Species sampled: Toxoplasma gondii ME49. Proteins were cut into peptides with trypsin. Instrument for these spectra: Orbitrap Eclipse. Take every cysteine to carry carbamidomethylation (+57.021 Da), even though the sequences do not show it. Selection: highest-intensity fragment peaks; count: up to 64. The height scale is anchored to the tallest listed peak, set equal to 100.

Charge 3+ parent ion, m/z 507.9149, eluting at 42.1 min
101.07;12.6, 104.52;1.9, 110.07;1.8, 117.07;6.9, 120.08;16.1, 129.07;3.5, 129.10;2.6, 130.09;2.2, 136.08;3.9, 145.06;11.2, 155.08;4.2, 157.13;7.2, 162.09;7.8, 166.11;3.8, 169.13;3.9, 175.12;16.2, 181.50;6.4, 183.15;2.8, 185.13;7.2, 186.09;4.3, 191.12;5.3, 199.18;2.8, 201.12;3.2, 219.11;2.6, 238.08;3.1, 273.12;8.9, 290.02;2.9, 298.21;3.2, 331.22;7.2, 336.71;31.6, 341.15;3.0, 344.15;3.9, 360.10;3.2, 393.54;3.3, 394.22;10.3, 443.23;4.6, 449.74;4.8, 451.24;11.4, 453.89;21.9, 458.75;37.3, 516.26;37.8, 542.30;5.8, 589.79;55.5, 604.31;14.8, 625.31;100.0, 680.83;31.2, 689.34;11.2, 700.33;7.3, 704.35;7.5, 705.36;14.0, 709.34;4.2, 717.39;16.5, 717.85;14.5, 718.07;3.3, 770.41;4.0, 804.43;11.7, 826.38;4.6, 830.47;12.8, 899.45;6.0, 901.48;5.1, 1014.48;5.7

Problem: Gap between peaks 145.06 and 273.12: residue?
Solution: The residue mass of glutamine (Q) is 128.06, which matches the gap of 128.06.

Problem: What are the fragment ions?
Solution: 175.12 (y1 +R), 331.22 (y2 +R), 166.11 (y2^2), 336.71 (y5^2 +LVE), 394.22 (y6^2 +D), 458.75 (y7^2 +E), 516.26 (y8^2 +D), 589.79 (y9^2 +F), 625.31 (y10^2 +A), 689.34 (y11^2 +Q), 717.85 (y12^2 +G), 145.06 (b2 +SG), 273.12 (b3 +Q), 344.15 (b4 +A), 443.23 (y3-NH3), 542.30 (y4-NH3), 770.41 (y6-NH3), 899.45 (y7-NH3), 449.74 (y7-H2O^2), 1014.48 (y8-NH3), 680.83 (y11-NH3^2), 709.34 (y12-NH3^2), 117.07 (a2), 186.09 (internal GQ), 191.12 (internal AF-CO), 219.11 (internal AF), 101.07 (Imm-Q), 120.08 (Imm-F)

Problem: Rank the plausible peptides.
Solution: SGQAFDEDLVERR
Conf.: firm, 99%
Competing matches: none

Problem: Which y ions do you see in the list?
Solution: y1, y2, y5, y6, y7, y8, y9, y10, y11 and y12.